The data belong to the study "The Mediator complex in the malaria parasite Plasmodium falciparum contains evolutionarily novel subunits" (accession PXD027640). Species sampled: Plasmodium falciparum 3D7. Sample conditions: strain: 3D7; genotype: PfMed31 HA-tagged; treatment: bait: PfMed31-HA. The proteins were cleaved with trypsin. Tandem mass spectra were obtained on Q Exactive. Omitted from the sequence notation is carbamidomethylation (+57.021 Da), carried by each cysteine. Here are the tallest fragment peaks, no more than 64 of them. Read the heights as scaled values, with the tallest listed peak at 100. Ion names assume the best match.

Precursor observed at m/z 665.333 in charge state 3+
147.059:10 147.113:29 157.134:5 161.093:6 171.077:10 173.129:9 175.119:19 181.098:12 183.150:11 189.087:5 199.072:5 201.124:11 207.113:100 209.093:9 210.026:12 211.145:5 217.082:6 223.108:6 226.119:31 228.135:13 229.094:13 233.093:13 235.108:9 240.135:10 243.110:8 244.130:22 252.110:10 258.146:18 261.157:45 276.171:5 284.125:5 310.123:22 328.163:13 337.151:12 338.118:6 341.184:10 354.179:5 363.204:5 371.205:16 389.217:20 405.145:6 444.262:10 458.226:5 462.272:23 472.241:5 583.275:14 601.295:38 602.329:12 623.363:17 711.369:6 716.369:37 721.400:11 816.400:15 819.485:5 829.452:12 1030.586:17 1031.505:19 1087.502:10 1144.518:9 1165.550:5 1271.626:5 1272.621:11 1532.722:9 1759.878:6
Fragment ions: 147.113 -> y1 +K | 261.157 -> y2 +N | 389.217 -> y3 +Q | 602.329 -> y5 +NV | 716.369 -> y6 +N | 829.452 -> y7 +I | 1031.505 -> y9 +SD | 1532.722 -> y13 | 816.400 -> y14^2 +V | 1759.878 -> y15 +K | 235.108 -> b2 +SF | 363.204 -> b3 +K | 462.272 -> b4 +V | 1165.550 -> b10 | 583.275 -> b10^2 | 244.130 -> y2-NH3 | 371.205 -> y3-H2O | 1271.626 -> y11-NH3 | 444.262 -> b4-H2O | 207.113 -> a2 | 189.087 -> internal-ES-CO | 199.072 -> internal-ES-H2O | 217.082 -> internal-ES | 228.135 -> internal-IN | 229.094 -> internal-NN | 240.135 -> internal-KE-H2O | 243.110 -> internal-QN | 258.146 -> internal-KE | 276.171 -> internal-FK | 328.163 -> internal-NNV | 472.241 -> internal-KVED
Call: SFKVEDKESDINNVQNK
Match probability: 0.99
Chemical formula: C84H136N24O32; Theoretical neutral mass: 1992.9752 Da; Matched intensity: 58%; Protein match: Pre-rRNA-processing protein PNO1, putative (PF3D7_1469300, Q8IKE4); Order not shown by the fragments: S1-F2, E5-E8, S9-D10, N13-V14